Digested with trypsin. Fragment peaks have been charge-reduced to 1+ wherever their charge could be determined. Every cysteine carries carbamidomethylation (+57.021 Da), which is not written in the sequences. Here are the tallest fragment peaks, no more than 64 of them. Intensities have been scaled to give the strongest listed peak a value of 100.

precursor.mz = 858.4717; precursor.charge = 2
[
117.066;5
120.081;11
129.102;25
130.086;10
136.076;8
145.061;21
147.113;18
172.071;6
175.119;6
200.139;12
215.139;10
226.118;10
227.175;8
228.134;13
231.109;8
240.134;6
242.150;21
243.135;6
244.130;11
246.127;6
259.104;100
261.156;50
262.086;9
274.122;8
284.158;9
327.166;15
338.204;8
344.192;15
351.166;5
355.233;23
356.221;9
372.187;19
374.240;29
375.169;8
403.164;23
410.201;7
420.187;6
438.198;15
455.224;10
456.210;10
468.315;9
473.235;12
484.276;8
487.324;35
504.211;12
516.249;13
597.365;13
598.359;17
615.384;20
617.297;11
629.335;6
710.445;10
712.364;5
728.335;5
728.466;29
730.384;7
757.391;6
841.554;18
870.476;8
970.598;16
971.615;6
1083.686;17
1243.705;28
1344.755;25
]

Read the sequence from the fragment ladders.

Since the precursor at m/z 858.4717 has charge 2+, its neutral mass is 1714.929 Da.

y series, read from the C-terminus, starting from water plus a proton (19.018):
y1 147.113: +128.095 = K
y2 261.156: +114.043 = N
y3 374.240: +113.084 = L/I
y4 487.324: +113.084 = L/I
y5 615.384: +128.060 = Q
y6 728.466: +113.082 = L/I
y7 841.554: +113.088 = L/I
y8 970.598: +129.044 = E
y9 1083.686: +113.088 = L/I
y10 1243.705: +160.019 = C(+57.02)
y11 1344.755: +101.050 = T
From the last y ion to the intact peptide (MH+): 371.18 = residues not identified by this step

From a start of one proton (1.007), the b ions read from the N-terminal end:
b2 145.061: +144.054 = a gap (could be G + S, in either order)
b3 259.104: +114.043 = N
b4 372.187: +113.083 = L/I
b5 473.235: +101.048 = T

So far the sequence reads {144.054}NLTCLELLQLLNK, with masses in place of the unread parts. I and L are not distinguished.

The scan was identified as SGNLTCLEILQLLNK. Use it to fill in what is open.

- SG: calculated 144.053, observed 144.054
The whole peptide comes to 1714.929 Da, against 1714.929 measured.

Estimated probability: 99%
What each peak is:
  259.104 b3
  261.156 y2
  487.324 y4
  728.466 y6
  374.240 y3
  1243.705 y10
  129.102 y1-H2O
  1344.755 y11
  355.233 internal ILQ
  403.164 internal CLE
  145.061 b2
  242.150 internal LQ
  615.384 y5
  372.187 b4
  147.113 y1
  841.554 y7
  1083.686 y9
  598.359 y5-NH3
  970.598 y8
  344.192 a4
  228.134 internal NL
  516.249 internal CLEI
  504.211 internal TCLE
  200.139 internal NL-CO
  473.235 b5
  244.130 y2-NH3
  455.224 b5-H2O
  130.086 y1-NH3
  215.139 internal LT
  456.210 b5-NH3
  262.086 internal TC
  468.315 internal ILQL
  375.169 internal LTC
  484.276 internal EILQ
  227.175 internal IL
  231.109 a3
  274.122 internal CL
  243.135 internal LE
  172.071 internal GN
  246.127 internal CL-CO
  728.335 b7-H2O
  117.066 a2